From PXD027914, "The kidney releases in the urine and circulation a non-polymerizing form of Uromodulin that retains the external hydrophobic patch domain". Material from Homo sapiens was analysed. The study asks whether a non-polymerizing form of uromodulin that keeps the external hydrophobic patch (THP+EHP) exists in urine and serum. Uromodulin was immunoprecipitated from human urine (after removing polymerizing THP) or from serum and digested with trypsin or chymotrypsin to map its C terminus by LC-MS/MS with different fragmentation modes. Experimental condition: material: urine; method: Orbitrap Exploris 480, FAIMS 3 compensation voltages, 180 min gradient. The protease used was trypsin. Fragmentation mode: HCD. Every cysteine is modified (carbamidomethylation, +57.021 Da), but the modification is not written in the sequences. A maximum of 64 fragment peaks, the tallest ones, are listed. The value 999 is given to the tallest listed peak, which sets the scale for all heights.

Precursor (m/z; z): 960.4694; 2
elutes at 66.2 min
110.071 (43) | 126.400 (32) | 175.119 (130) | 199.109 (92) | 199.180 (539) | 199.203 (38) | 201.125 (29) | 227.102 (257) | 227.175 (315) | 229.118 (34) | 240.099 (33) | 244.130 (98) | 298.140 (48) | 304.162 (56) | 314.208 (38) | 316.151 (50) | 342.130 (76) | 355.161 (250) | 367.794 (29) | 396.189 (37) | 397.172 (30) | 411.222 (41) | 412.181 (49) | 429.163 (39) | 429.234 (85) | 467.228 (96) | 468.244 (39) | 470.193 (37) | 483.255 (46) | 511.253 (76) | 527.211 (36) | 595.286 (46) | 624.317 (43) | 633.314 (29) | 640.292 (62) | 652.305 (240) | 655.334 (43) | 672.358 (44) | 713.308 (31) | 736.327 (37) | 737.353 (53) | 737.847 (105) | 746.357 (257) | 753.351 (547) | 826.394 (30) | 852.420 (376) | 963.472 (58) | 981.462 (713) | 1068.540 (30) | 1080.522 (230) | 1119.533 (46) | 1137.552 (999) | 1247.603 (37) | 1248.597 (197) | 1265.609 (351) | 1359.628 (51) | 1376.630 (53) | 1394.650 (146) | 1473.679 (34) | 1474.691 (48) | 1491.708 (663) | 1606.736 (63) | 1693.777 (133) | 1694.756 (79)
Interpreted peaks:
mz,ion
175.119,y(1)
304.162,y(2)
467.228,y(3)
595.286,y(4)
652.305,y(5)
753.351,y(6)
852.420,y(7)
981.462,y(8)
1080.522,y(9)
1137.552,y(10)
1265.609,y(11)
633.314,y(11)^2
1394.650,y(12)
1491.708,y(13)
746.357,y(13)^2
1606.736,y(14)
1693.777,y(15)
227.175,b(2)
314.208,b(3)
429.234,b(4)
655.334,b(6)
736.327,y(6)-17
1119.533,y(10)-18
1247.603,y(11)-18
1248.597,y(11)-17
1376.630,y(12)-18
1474.691,y(13)-17
737.353,y(13)-18^2
737.847,y(13)-17^2
411.222,b(4)-18
199.180,a(2)
199.109,internal-PE-28
201.125,internal-LS
227.102,internal-PE
229.118,internal-VE
298.140,internal-LSD-18
316.151,internal-LSD
342.130,internal-DPE
355.161,internal-PEQ
412.181,internal-PEQG
429.163,internal-SDPE
511.253,internal-PEQGV
640.292,internal-PEQGVE
Best match: LLSDPEQGVEVTGQYER
Probability correct: 0.99
PTMs: none
Mass error: -1.6 ppm
Intensity explained: 90%
Cleavages seen: 15 of 16
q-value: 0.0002
Protein match: Inter-alpha-trypsin inhibitor heavy chain H4 (ITIH4, Q14624)
Protein positions: 759-775
Observed mass: 1918.924 Da